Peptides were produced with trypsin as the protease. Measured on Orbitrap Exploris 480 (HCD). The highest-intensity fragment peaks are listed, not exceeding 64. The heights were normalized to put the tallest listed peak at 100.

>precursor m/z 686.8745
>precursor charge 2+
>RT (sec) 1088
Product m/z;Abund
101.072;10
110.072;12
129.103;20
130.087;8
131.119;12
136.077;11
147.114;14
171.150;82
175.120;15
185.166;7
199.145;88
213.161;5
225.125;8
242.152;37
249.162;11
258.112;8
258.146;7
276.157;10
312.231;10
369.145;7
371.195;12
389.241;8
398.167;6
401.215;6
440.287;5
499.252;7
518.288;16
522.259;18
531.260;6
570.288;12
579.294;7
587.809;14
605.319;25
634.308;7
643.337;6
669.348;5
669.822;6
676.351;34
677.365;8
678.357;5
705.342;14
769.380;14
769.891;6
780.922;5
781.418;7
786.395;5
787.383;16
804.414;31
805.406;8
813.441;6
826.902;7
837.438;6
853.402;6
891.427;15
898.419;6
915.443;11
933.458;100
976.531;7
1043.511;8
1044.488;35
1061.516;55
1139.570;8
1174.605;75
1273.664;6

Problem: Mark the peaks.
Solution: 147.114 -> y1, 276.157 -> y2, 389.241 -> y3, 518.288 -> y4, 605.319 -> y5, 676.351 -> y6, 804.414 -> y7, 933.458 -> y8, 1061.516 -> y9, 531.260 -> y9²⁺, 1174.605 -> y10, 587.809 -> y10²⁺, 1273.664 -> y11, 199.145 -> b2, 312.231 -> b3, 440.287 -> b4, 129.103 -> y1-H2O, 130.087 -> y1-NH3, 258.146 -> y2-H2O, 786.395 -> y7-H2O, 787.383 -> y7-NH3, 915.443 -> y8-H2O, 1043.511 -> y9-H2O, 1044.488 -> y9-NH3, 522.259 -> y9-H2O²⁺, 579.294 -> y10-NH3²⁺, 837.438 -> b8-H2O, 171.150 -> a2, 678.357 -> parent-NH3²⁺, 185.166 -> int VL-CO, 213.161 -> int VL, 242.152 -> int LQ, 258.112 -> int QE, 371.195 -> int LQE, 499.252 -> int LQEQ, 101.072 -> imm(Q)

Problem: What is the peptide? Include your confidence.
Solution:
#1 VVLQEQASELEK - almost certain, 99%